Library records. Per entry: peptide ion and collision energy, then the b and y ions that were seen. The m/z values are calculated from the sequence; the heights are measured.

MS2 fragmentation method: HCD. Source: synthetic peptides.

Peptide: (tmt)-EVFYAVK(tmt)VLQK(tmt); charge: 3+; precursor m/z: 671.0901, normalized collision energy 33
359.213 / 75 b1;
376.276 / 56 y1;
458.281 / 40 b2;
504.334 / 61 y2;
537.376 / 49 y5²⁺;
586.910 / 39 y6²⁺;
605.350 / 34 b3;
617.418 / 76 y3;
622.429 / 35 y7²⁺;
648.392 / 100 b7²⁺;
697.926 / 95 b8²⁺;
703.960 / 47 y8²⁺;
716.487 / 51 y4;
754.468 / 53 b9²⁺;
768.413 / 24 b4;
777.495 / 65 y9²⁺;
818.497 / 44 b10²⁺;
827.029 / 74 y10²⁺;
839.450 / 25 b5;
938.518 / 18 b6;
1073.745 / 13 y5

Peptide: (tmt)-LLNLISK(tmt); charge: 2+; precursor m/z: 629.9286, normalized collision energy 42
343.254 / 100 b1;
376.276 / 34 y1;
456.338 / 41 b2;
463.308 / 69 y2;
570.381 / 70 b3;
576.392 / 31 y3;
683.465 / 35 b4;
689.476 / 12 y4;
796.549 / 13 b5;
803.519 / 15 y5;
883.581 / 3 b6;
916.603 / 12 y6

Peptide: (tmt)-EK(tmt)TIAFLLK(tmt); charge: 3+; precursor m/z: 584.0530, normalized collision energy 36
358.739 / 11 b2²⁺;
359.213 / 9 b1;
376.276 / 54 y1;
409.263 / 50 b3²⁺;
465.805 / 77 b4²⁺;
489.360 / 67 y2;
501.323 / 100 b5²⁺;
574.858 / 96 b6²⁺;
602.444 / 42 y3;
631.400 / 68 b7²⁺;
687.942 / 21 b8²⁺;
696.473 / 16 y8²⁺;
716.471 / 3 b2;
749.512 / 44 y4;
817.518 / 7 b3;
820.549 / 59 y5;
930.602 / 8 b4;
933.633 / 11 y6;
1001.640 / 14 b5;
1034.681 / 8 y7;
1148.708 / 13 b6;
1261.792 / 10 b7;
1374.876 / 5 b8

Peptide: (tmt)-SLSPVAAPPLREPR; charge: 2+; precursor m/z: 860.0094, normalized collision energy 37
175.119 / 29 y1;
272.172 / 100 y2;
317.202 / 53 b1;
401.214 / 5 y3;
430.286 / 37 b2;
432.756 / 2 y7²⁺;
468.275 / 1 y8²⁺;
517.318 / 65 b3;
557.315 / 2 y4;
601.854 / 9 y11²⁺;
614.371 / 1 b4;
645.370 / 5 y12²⁺;
659.906 / 9 b11²⁺;
701.912 / 4 y13²⁺;
713.440 / 23 b5;
724.427 / 8 b12²⁺;
767.452 / 4 y6;
772.954 / 6 b13²⁺;
784.477 / 37 b6;
855.514 / 39 b7;
864.505 / 21 y7;
935.542 / 7 y8;
1006.579 / 8 y9;
1105.648 / 3 y10;
1202.700 / 21 y11;
1289.732 / 11 y12;
1318.804 / 5 b11;
1402.817 / 5 y13;
1447.847 / 19 b12

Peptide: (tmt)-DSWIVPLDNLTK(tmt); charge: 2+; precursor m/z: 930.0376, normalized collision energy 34
345.197 / 22 b1;
376.276 / 26 y1;
432.229 / 22 b2;
477.323 / 20 y2;
515.311 / 3 y7²⁺;
590.407 / 7 y3;
618.308 / 58 b3;
704.450 / 34 y4;
731.393 / 84 b4;
819.477 / 9 y5;
830.461 / 87 b5;
927.514 / 2 b6;
932.561 / 4 y6;
1029.614 / 100 y7;
1040.598 / 3 b7;
1128.683 / 24 y8;
1155.625 / 12 b8;
1241.767 / 8 y9;
1269.668 / 3 b9;
1427.846 / 4 y10;
1514.878 / 3 y11

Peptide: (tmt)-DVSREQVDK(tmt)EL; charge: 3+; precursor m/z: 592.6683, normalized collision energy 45
132.102 / 6 y1;
344.203 / 21 b4²⁺;
345.197 / 100 b1;
408.724 / 13 b5²⁺;
444.266 / 60 b2;
472.754 / 15 b6²⁺;
522.288 / 9 b7²⁺;
531.298 / 50 b3;
579.801 / 97 b8²⁺;
618.402 / 63 y3;
666.870 / 10 y9²⁺;
716.404 / 27 y10²⁺;
733.429 / 34 y4;
816.441 / 9 b5;
832.498 / 16 y5;
944.500 / 5 b6;
960.556 / 6 y6;
1089.599 / 5 y7;
1158.595 / 10 b8

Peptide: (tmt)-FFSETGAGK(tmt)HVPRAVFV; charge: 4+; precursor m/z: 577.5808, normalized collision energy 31
118.086 / 13 y1;
265.155 / 13 y2;
377.239 / 11 b1;
462.774 / 12 y8²⁺;
470.624 / 9 y11³⁺;
489.631 / 9 y12³⁺;
507.614 / 84 b10³⁺;
523.314 / 36 y13³⁺;
524.307 / 30 b2;
540.636 / 45 b11³⁺;
566.328 / 9 y14³⁺;
611.339 / 31 b3;
648.700 / 9 b14³⁺;
669.914 / 32 y10²⁺;
681.723 / 35 b15³⁺;
688.414 / 100 y6;
692.387 / 32 b9²⁺;
705.433 / 16 y11²⁺;
730.746 / 40 b16³⁺;
733.943 / 79 y12²⁺;
740.382 / 54 b4;
760.917 / 12 b10²⁺;
784.467 / 37 y13²⁺;
848.988 / 9 y14²⁺;
898.451 / 9 b6;
924.541 / 10 y8

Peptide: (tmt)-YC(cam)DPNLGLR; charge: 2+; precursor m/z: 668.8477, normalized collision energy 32
175.119 / 13 y1;
345.224 / 2 y3;
393.234 / 8 b1;
458.309 / 2 y4;
553.264 / 4 b2;
668.291 / 100 b3;
765.344 / 1 b4;
784.431 / 2 y7;
879.387 / 10 b5;
944.462 / 5 y8;
992.471 / 4 b6;
1049.492 / 8 b7;
1162.576 / 5 b8

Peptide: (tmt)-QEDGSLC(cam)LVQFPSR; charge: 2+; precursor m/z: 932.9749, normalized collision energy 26
175.119 / 20 y1;
358.229 / 20 b1;
359.204 / 20 y3;
487.271 / 20 b2;
506.272 / 10 y4;
602.298 / 100 b3;
634.331 / 10 y5;
1132.551 / 10 b8;
1231.619 / 20 b9;
1263.651 / 60 y11;
1359.678 / 10 b10;
1378.678 / 10 y12;
1506.746 / 10 b11;
1507.721 / 20 y13

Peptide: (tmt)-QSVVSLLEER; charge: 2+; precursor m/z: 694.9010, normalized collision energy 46
175.119 / 100 y1;
304.162 / 68 y2;
358.229 / 50 b1;
423.240 / 1 y7²⁺;
433.204 / 7 y3;
445.261 / 69 b2;
544.329 / 67 b3;
546.288 / 8 y4;
643.398 / 49 b4;
659.372 / 6 y5;
730.430 / 59 b5;
746.404 / 10 y6;
843.514 / 9 b6;
845.473 / 7 y7;
944.541 / 4 y8;
956.598 / 2 b7;
1031.573 / 8 y9;
1214.683 / 3 b9

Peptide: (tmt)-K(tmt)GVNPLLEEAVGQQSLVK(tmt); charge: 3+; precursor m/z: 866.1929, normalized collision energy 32
372.263 / 2 b3²⁺;
376.276 / 38 y1;
429.284 / 19 b4²⁺;
475.344 / 28 y2;
477.810 / 11 b5²⁺;
534.352 / 50 b6²⁺;
544.337 / 1 y8²⁺;
587.428 / 3 b1;
588.428 / 15 y3;
590.895 / 44 b7²⁺;
655.416 / 47 b8²⁺;
675.460 / 33 y4;
719.937 / 84 b9²⁺;
743.518 / 4 b3;
755.456 / 100 b10²⁺;
803.519 / 18 y5;
804.990 / 31 b11²⁺;
833.501 / 13 b12²⁺;
857.561 / 11 b4;
897.530 / 9 b13²⁺;
931.577 / 8 y6;
961.559 / 6 b14²⁺;
988.599 / 41 y7;
1005.075 / 3 b15²⁺;
1005.575 / 3 y17²⁺;
1061.617 / 1 b16²⁺;
1067.698 / 4 b6;
1087.667 / 11 y8;
1111.151 / 1 b17²⁺;
1158.704 / 6 y9;
1180.782 / 4 b7;
1287.747 / 3 y10;
1309.824 / 3 b8;
1416.790 / 4 y11;
1438.867 / 3 b9;
1509.904 / 4 b10;
1529.874 / 2 y12;
1608.973 / 2 b11;
1665.994 / 1 b12

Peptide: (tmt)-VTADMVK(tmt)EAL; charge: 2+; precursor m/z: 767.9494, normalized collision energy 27
329.239 / 50 b1;
616.350 / 50 b4;
666.883 / 100 b8²⁺;
702.402 / 100 b9²⁺

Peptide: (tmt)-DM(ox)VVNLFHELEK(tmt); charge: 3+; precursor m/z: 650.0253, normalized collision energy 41
345.197 / 23 b1;
376.276 / 70 y1;
442.756 / 24 y5²⁺;
492.233 / 25 b2;
505.318 / 66 y2;
516.290 / 3 y6²⁺;
572.832 / 1 y7²⁺;
591.301 / 45 b3;
601.315 / 3 b8²⁺;
618.402 / 100 y3;
629.853 / 1 y8²⁺;
665.837 / 1 b9²⁺;
679.388 / 1 y9²⁺;
690.369 / 25 b4;
747.445 / 96 y4;
804.412 / 65 b5;
884.504 / 39 y5;
917.496 / 27 b6;
1031.572 / 10 y6;
1064.565 / 13 b7;
1144.656 / 2 y7;
1258.699 / 1 y8

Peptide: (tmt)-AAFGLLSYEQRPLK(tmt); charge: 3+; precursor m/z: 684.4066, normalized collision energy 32
293.710 / 10 y3²⁺;
301.207 / 23 b1;
371.760 / 4 y4²⁺;
372.244 / 19 b2;
376.276 / 17 y1;
435.790 / 100 y5²⁺;
489.360 / 4 y2;
500.311 / 3 y6²⁺;
519.313 / 11 b3;
576.334 / 10 b4;
581.843 / 3 y7²⁺;
586.413 / 61 y3;
625.359 / 7 y8²⁺;
681.901 / 7 y9²⁺;
689.418 / 16 b5;
733.404 / 28 b11²⁺;
738.443 / 4 y10²⁺;
742.514 / 1 y4;
766.954 / 16 y11²⁺;
802.502 / 12 b6;
838.472 / 3 b13²⁺;
840.488 / 16 y12²⁺;
870.572 / 2 y5;
876.006 / 20 y13²⁺;
889.534 / 9 b7;
999.615 / 1 y6;
1052.598 / 2 b8;
1162.678 / 1 y7;
1181.640 / 15 b9;
1249.710 / 3 y8;
1309.699 / 1 b10;
1362.794 / 2 y9